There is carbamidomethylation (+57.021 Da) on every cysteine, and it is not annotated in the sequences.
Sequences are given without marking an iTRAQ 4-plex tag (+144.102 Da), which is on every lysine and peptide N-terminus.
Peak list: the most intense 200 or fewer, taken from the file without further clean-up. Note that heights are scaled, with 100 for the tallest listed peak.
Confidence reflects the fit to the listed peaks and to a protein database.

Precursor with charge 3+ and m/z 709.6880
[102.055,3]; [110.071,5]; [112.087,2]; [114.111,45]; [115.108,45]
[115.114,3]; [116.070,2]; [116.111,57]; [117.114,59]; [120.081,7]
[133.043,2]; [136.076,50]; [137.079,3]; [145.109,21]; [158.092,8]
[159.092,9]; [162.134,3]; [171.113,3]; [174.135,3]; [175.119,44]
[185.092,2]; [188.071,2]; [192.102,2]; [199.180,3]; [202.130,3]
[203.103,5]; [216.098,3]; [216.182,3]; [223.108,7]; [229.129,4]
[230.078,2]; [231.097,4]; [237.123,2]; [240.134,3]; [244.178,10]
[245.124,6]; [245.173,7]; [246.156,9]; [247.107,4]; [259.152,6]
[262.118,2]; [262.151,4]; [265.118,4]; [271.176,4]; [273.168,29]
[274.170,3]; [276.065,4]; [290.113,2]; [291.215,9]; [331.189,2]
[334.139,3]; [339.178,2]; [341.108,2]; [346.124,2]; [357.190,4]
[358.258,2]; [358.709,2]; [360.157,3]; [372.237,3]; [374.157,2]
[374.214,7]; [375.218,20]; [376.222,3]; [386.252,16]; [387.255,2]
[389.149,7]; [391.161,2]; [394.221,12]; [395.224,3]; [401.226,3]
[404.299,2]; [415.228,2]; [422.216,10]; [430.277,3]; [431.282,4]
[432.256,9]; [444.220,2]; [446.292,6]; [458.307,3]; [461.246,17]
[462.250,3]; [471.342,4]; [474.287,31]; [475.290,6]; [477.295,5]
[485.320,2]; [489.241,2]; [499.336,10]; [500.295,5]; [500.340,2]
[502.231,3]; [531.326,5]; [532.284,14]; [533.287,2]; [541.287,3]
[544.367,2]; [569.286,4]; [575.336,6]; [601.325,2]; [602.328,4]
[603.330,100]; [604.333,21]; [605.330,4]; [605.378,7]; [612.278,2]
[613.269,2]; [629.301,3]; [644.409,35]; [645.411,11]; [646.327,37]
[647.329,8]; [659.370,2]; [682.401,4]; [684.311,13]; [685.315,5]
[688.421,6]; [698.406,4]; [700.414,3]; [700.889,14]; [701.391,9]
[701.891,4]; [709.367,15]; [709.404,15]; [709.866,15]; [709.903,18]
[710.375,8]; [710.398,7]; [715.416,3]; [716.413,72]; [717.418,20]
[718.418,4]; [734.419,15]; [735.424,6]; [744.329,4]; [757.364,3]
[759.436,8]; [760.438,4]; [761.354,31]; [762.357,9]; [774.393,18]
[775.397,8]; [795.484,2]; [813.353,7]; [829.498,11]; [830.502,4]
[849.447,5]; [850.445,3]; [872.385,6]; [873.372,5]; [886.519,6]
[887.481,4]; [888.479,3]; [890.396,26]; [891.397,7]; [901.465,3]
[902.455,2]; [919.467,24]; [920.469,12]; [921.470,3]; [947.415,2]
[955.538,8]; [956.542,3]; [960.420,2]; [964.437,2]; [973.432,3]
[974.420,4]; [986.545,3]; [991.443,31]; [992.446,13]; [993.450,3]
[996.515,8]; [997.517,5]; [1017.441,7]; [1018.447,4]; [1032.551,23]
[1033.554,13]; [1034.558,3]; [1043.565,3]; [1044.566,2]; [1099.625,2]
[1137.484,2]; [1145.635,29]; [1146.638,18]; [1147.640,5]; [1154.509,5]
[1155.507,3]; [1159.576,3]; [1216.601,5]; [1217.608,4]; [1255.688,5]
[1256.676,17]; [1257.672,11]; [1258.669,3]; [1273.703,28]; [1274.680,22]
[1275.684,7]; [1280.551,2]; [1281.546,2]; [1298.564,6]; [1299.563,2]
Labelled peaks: 175.119 (y1 +R); 246.156 (y2 +A); 374.214 (y3 +Q); 461.246 (y4 +S); 532.284 (y5 +A); 646.327 (y6 +N); 761.354 (y7 +D); 890.396 (y8 +E); 991.443 (y9 +T); 1154.509 (y10 +Y); 1298.564 (y12 +GS); 244.178 (b1 +V); 375.218 (b2 +M); 474.287 (b3 +V); 603.330 (b4 +E); 716.413 (b5 +L); 829.498 (b6 +L); 886.519 (b7 +G); 158.092 (y1-17); 229.129 (y2-17); 357.190 (y3-17); 444.220 (y4-17); 629.301 (y6-17); 744.329 (y7-17); 872.385 (y8-18); 873.372 (y8-17); 973.432 (y9-18); 974.420 (y9-17); 1137.484 (y10-17); 1280.551 (y12-18); 698.406 (b5-18); 955.538 (b8-18); 216.182 (a1); 446.292 (a3); 575.336 (a4); 688.421 (a5); 171.113 (int LG); 203.103 (int TE-28); 216.098 (int SQ); 230.078 (int DN); 231.097 (int TE); 237.123 (int YT-28); 247.107 (int YT-18); 265.118 (int YT); 346.124 (int TED); 360.157 (int MVE); 102.055 (Imm-E); 112.087 (Imm-R-17); 136.076 (Imm-Y); 145.109 (cleaved tag); 114.111 (reporter); 115.108 (reporter); 115.114 (reporter); 116.111 (reporter); 117.114 (reporter); 137.079 (Imm-Y iso1); 376.222 (b2 iso1); 462.250 (y4 iso1); 475.290 (b3 iso1); 533.287 (y5 iso1); 604.333 (b4 iso1); 647.329 (y6 iso1); 717.418 (b5 iso1); 718.418 (b5 iso2); 762.357 (y7 iso1); 830.502 (b6 iso1); 891.397 (y8 iso1); 956.542 (b8-18 iso1); 992.446 (y9 iso1); 993.450 (y9 iso2); 1155.507 (y10 iso1); 1281.546 (y12-18 iso1); 1299.563 (y12 iso1)
First choice: VMVELLGSYTEDNASQAR - secure, 99%
Formula: C87[13C]3H147N24[15N]O32S
Calculated monoisotopic mass: 2126.0436 Da
Precursor mass error: -0.7 ppm
Intensity explained: 54%
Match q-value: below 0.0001
Protein: Eukaryotic translation initiation factor 3 subunit M (Eif3m, Q99JX4)
Position in protein: 184-201
Order not fixed by the main ion series: none

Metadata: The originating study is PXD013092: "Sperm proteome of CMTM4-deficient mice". Organism of origin: Mus musculus. The sample: material: sperm; itraq mix: Cmtm4 knockout and wild type. Protease used: trypsin. MS used: Q Exactive.